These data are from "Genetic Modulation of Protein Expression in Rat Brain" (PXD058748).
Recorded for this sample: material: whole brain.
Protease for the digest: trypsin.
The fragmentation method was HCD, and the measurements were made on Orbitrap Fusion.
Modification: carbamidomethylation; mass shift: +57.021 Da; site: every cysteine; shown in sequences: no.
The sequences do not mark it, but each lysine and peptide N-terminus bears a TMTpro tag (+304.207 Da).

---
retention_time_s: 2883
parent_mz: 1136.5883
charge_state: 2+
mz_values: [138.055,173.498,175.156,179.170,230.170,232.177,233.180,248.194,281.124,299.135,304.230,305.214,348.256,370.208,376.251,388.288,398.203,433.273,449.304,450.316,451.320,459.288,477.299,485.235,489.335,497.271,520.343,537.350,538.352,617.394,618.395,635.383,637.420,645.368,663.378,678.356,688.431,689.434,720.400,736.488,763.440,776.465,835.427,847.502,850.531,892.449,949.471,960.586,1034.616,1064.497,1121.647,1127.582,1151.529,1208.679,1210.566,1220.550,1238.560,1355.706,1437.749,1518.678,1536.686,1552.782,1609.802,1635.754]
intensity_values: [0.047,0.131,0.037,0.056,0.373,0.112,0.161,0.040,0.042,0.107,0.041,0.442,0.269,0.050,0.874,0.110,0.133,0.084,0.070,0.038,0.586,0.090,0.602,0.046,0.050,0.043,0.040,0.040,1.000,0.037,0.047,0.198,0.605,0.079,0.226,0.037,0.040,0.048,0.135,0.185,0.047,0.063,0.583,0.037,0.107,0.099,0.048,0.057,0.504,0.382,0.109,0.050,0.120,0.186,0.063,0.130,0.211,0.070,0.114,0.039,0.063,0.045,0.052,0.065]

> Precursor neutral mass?
In daltons, 2271.162, from (m/z − 1.00728) × 2.

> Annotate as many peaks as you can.
451.320 -> y1, 538.352 -> y2, 637.420 -> y3, 736.488 -> y4, 850.531 -> y5, 1034.616 -> y7, 1121.647 -> y8, 1208.679 -> y9, 1437.749 -> y12, 1552.782 -> y13, 1609.802 -> y14, 376.251 -> b1, 477.299 -> b2, 663.378 -> b3, 720.400 -> b4, 835.427 -> b5, 892.449 -> b6, 949.471 -> b7, 1064.497 -> b8, 1151.529 -> b9, 1238.560 -> b10, 1536.686 -> b13, 1635.754 -> b14, 520.343 -> y2-H2O, 459.288 -> b2-H2O, 645.368 -> b3-H2O, 1220.550 -> b10-H2O, 1518.678 -> b13-H2O, 348.256 -> a1, 449.304 -> a2, 635.383 -> a3, 1210.566 -> a10, 1127.582 -> prec-H2O^2, 281.124 -> int(PSN-H2O), 299.135 -> int(PSN), 398.203 -> int(PSNV), 497.271 -> int(PSNVV), 305.214 -> whole tag

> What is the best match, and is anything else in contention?
1. ATWGDGGDSSPSNVVSK (firm, 99%)

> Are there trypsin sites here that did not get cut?
Missed cleavages: none.

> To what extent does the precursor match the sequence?
With a calculated m/z of 1136.5887, the error comes to -0.3 ppm.